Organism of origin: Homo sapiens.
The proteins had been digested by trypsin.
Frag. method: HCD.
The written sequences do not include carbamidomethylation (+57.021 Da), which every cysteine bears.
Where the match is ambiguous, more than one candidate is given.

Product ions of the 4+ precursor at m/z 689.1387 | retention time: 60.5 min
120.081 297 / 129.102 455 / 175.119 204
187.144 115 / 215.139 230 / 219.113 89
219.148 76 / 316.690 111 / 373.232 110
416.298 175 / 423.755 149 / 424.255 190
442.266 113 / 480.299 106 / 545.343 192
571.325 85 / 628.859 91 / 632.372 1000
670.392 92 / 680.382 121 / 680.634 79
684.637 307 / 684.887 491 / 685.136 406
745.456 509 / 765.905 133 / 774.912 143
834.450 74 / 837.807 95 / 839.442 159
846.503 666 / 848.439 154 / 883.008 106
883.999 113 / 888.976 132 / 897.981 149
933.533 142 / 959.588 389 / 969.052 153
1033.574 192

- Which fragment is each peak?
  - 175.119: y1 +R
- 416.298: y3 +LK
- 545.343: y4 +E
- 632.372: y5 +S
- 316.690: y5^2
- 745.456: y6 +L
- 373.232: y6^2
- 846.503: y7 +T
- 423.755: y7^2
- 959.588: y8 +L
- 480.299: y8^2
- 883.008: y14^2
- 933.533: y15^2 +T
- 969.052: y16^2 +A
- 1033.574: y17^2 +E
- 837.807: y21^3
- 442.266: b4
- 774.912: b13^2
- 848.439: b14^2 +F
- 897.981: b15^2 +V
- 424.255: b4-H2O
- 571.325: b5-H2O
- 670.392: b6-H2O
- 765.905: b13-H2O^2
- 839.442: b14-H2O^2
- 888.976: b15-H2O^2
- 215.139: a2
- 684.637: precursor-H2O^4
- 684.887: precursor-NH3^4
- 219.113: internal-AF
- 120.081: immonium F
- 685.136: precursor-NH3^4 iso1

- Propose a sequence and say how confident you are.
  ELKAFVEATFQRQFVLTLSELKR
Est. probability: 0.99
Other contenders: none in contention

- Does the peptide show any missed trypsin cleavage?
  The chain stayed uncut after K3, R12 and K22, which makes 3.